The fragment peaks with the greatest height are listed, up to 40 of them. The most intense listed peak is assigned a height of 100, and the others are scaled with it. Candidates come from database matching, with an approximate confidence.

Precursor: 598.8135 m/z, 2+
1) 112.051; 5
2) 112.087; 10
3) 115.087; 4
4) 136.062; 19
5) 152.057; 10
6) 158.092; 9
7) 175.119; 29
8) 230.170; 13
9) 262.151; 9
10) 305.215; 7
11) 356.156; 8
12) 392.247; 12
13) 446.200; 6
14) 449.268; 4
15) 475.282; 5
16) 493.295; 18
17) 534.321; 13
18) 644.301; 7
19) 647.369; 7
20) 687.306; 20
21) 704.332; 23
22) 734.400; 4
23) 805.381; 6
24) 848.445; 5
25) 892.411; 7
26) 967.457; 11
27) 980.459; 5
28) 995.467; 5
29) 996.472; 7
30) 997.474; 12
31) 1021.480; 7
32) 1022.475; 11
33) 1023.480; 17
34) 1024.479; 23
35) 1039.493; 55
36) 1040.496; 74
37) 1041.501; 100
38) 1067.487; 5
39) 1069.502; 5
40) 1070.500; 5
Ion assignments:
  175.119 y1
  262.151 y2
  704.332 y7
  805.381 y8
  392.247 b1
  493.295 b2
  647.369 b4
  734.400 b5
  848.445 b6
  158.092 y1-NH3
  446.200 y4-NH3
  687.306 y7-NH3
  475.282 b2-H2O
  356.156 int. PGSN
  112.087 Imm-R-NH3
  305.215 whole tag
Sequence: (tmtpro)-STPGSNSSR
Probability: 99%
Modified residues: a TMTpro tag on the N-terminus | Formula: C41[13C]7H82N14[15N]2O19 | Monoisotopic mass: 1195.6118 Da | Precursor error: +0.6 ppm | Cleavages seen: 7 of 8 | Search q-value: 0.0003 | From protein: Isoform 2 of Zinc finger protein 185 (ZNF185, O15231-2) | Location: 101-109 | Protein's organism: Homo sapiens | Precursor neutral mass: 1195.612 Da | Order not fixed by the main ion series: P3-G4

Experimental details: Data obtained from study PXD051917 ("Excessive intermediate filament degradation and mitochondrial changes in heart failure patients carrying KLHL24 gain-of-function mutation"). In terms of species, the sample is from Homo sapiens. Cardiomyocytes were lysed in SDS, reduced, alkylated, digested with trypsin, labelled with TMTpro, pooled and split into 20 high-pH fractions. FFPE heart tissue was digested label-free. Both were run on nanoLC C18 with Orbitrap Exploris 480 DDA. Proteins were subjected to digestion with trypsin. Setup: Orbitrap Exploris 480, HCD.